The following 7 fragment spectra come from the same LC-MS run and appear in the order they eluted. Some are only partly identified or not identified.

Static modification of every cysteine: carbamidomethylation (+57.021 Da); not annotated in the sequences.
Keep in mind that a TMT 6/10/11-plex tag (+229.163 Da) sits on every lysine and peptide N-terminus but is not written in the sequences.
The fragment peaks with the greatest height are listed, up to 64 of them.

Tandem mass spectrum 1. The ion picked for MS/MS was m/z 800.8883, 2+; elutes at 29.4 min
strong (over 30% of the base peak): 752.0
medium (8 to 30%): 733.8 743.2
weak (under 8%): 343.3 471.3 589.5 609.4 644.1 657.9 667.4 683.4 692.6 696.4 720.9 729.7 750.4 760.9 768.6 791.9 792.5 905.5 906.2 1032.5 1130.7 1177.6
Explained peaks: b2 471.3; b5 768.6; b6 905.5; b9 1177.6; b10(2+) 657.9; b11-H3PO4(2+) 692.6; precursor-H3PO4(2+) 752.0; precursor-H2O(2+) 791.9
Likeliest peptide: IQPVTHSGQHS(+79.97)T, probable, 95%
Modifications: phosphorylation on S11
Calculated monoisotopic mass: 1599.7609 Da
Explained intensity: 71%
Protein's organism: Mus musculus

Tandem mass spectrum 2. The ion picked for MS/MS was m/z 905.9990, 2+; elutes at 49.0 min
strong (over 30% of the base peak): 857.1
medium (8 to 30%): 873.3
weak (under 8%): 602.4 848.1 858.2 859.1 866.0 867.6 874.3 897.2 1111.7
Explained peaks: y3 602.4; b7-H3PO4 1111.7; precursor-H3PO4(2+) 857.1; precursor-H2O(2+) 897.2
Likeliest peptide: SPAEAKS(+79.97)PEK, uncertain, 45% / S(+79.97)PAEAKSPEK, outside chance, 15%
Same sequence; the site is what is uncertain.

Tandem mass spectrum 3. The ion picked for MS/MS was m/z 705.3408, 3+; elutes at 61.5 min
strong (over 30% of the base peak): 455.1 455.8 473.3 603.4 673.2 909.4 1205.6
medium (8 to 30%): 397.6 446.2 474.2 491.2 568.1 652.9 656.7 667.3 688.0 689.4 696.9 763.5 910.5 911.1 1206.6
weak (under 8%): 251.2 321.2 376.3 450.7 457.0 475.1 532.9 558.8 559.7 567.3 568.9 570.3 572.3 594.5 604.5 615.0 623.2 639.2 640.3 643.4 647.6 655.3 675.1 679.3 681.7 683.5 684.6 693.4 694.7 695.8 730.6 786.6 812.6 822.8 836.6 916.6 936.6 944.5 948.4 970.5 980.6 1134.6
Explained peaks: y1 376.3; y2 473.3; y3 640.3; y6 909.4; y7 980.6; y7(2+) 491.2; b8 948.4; b10 1134.6; b10(2+) 568.1; b11 1205.6; b11(2+) 603.4; y4-H3PO4 643.4; b4-H2O 570.3; y6(2+) or y2-H2O 455.1; y2 isotope 474.2; y6 isotope 910.5; b11 isotope 1206.6
Likeliest peptide: EGDGSATTDAAPATS(+79.97)PK, secure, 98%
Modifications: phosphorylation on S15
Calculated monoisotopic mass: 2112.9982 Da
Explained intensity: 45%
Protein's organism: Mus musculus

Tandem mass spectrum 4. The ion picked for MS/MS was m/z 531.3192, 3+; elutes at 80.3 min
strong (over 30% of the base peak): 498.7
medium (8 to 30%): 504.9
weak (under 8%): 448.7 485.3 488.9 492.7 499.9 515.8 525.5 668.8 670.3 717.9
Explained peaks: y4(2+) 504.9; b3-H3PO4 485.3; precursor-H3PO4(3+) 498.7; precursor-H2O(3+) 525.5
Likeliest peptide: VS(+79.97)SIYKK, uncertain, 40% / VSS(+79.97)IYKK, outside chance, 35% / VSSIY(+79.97)KK, outside chance, 10%
Same sequence; the site is what is uncertain.
Protein's organism: Mus musculus

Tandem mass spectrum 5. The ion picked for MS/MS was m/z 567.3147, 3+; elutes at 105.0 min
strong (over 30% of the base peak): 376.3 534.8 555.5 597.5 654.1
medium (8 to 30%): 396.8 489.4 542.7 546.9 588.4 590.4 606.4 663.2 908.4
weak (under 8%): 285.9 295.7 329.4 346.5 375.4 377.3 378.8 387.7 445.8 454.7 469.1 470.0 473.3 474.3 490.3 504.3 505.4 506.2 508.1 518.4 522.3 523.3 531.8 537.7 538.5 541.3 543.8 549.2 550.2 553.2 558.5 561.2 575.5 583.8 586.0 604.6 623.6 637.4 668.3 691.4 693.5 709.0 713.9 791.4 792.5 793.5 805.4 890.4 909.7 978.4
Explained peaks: y1 376.3; y2 489.4; y3 590.4; y4 691.4; y5 792.5; y5(2+) 396.8; b6 908.4; b7(2+) 505.4; b8(2+) 555.5; b9(2+) 606.4; b10(2+) 663.2; b5-H2O 791.4; b8-H2O(2+) 546.9; b9-H2O(2+) 597.5; b10-H2O(2+) 654.1; precursor-H3PO4(3+) 534.8; y1 isotope 377.3; y2 isotope 490.3
Likeliest peptide: VDS(+79.97)PTVTTTLK, probable, 95%
Modifications: phosphorylation on S3
Calculated monoisotopic mass: 1698.9211 Da
Explained intensity: 74%
Protein's organism: Mus musculus

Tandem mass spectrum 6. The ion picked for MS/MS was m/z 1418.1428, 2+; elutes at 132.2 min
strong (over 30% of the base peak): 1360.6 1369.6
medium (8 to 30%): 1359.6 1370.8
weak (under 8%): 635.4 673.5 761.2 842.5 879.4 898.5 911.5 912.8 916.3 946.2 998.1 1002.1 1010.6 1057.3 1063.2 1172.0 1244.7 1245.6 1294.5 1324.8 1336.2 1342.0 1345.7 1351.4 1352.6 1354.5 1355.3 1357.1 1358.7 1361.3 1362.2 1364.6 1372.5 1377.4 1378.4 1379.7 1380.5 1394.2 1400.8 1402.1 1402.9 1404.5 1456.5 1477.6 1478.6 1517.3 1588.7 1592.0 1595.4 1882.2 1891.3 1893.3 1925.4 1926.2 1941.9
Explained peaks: y5 635.4; y7 911.5; y10 1244.7; y11 1358.7; b12 1477.6; b11-NH3 1345.7; b12-H3PO4 1379.7; precursor-H3PO4(2+) 1369.6; y10 isotope 1245.6; b12-H3PO4 isotope 1380.5; b12 isotope 1478.6
Likeliest peptide: NVTES(+79.97)SSFSGGDNPHVLYSPEFR, outside chance, 25% / NVTESSS(+79.97)FSGGDNPHVLYSPEFR, outside chance, 25% / NVTESS(+79.97)SFSGGDNPHVLYSPEFR, outside chance, 20% / NVTESSSFS(+79.97)GGDNPHVLYSPEFR, outside chance, 15%
Same sequence; the site is what is uncertain.
Protein's organism: Mus musculus

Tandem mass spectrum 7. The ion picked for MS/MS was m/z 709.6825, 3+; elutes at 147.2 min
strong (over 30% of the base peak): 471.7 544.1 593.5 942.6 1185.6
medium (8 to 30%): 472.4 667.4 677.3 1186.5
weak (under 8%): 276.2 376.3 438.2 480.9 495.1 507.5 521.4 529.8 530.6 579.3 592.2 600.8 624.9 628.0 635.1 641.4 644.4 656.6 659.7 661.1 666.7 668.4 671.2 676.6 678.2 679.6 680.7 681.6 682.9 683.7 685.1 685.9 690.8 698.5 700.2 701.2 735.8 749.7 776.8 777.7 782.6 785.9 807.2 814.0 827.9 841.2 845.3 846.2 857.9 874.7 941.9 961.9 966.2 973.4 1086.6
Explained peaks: y2 276.2; y8 942.6; y8(2+) 471.7; y9(2+) 521.4; b6 973.4; b7 1086.6; b8 1185.6; b8(2+) 593.5; y12-H3PO4(2+) 676.6; a3 579.3; b7(2+) or b8-H3PO4(2+) 544.1; precursor-H3PO4(3+) 677.3; b8 isotope 1186.5
Likeliest peptide: YLTAS(+79.97)QLVPPDNQDTR, favoured, 75% / YLT(+79.97)ASQLVPPDNQDTR, outside chance, 10%
Same sequence; the site is what is uncertain.
Protein's organism: Mus musculus

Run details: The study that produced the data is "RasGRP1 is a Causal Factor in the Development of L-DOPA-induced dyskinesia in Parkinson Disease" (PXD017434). Origin (species): Mus musculus. Sample details: material: striatum; treatment: L-DOPA; extract: phosphopeptide enrichment (Fe-NTA). Digestion of the proteins employed trypsin. Acquired on Orbitrap Fusion with CID. The fragment scans are low resolution (about ±0.5 m/z).